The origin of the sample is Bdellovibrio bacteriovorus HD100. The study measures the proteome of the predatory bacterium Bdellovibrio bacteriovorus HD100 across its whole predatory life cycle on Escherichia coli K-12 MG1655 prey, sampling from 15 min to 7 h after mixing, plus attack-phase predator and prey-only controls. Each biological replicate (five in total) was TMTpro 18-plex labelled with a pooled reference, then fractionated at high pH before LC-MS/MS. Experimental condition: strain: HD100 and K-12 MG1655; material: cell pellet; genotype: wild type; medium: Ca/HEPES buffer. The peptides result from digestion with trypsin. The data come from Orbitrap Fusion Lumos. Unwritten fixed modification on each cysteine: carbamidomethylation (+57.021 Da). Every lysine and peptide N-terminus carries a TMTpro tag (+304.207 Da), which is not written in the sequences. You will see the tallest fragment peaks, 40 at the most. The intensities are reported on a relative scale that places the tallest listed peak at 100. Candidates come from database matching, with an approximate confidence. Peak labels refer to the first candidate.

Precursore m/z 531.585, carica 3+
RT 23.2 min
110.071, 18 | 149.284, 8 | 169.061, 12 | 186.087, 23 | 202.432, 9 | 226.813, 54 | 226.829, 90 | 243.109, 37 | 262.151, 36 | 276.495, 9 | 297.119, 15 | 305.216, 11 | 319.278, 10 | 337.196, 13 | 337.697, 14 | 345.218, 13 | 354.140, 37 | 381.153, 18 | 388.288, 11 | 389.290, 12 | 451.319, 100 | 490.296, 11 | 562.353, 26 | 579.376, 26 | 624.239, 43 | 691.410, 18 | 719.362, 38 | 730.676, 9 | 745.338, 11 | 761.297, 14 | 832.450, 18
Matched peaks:
| m/z | ion |
|---|---|
| 624.239 | y(5) |
| 719.362 | b(4) |
| 262.151 | y(2) |
| 832.450 | b(5) |
| 381.153 | y(6) 2+ |
| 110.071 | immonium H |
| 761.297 | y(6) |
| 305.216 | cleaved tag |
| 490.296 | b(2) |
Proposed peptide: GQNDLHSCDSR
Assignment confidence: 0.99
Modified residues: only the fixed ones
Theoretical neutral mass: 1591.7334 Da
Intensity explained: 27%
Bond coverage: 5 of 10
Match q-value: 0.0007
From protein: THIF family protein (Bd2354, Q6MKN4)
Position in protein: 230-240
Measured neutral mass: 1591.733 Da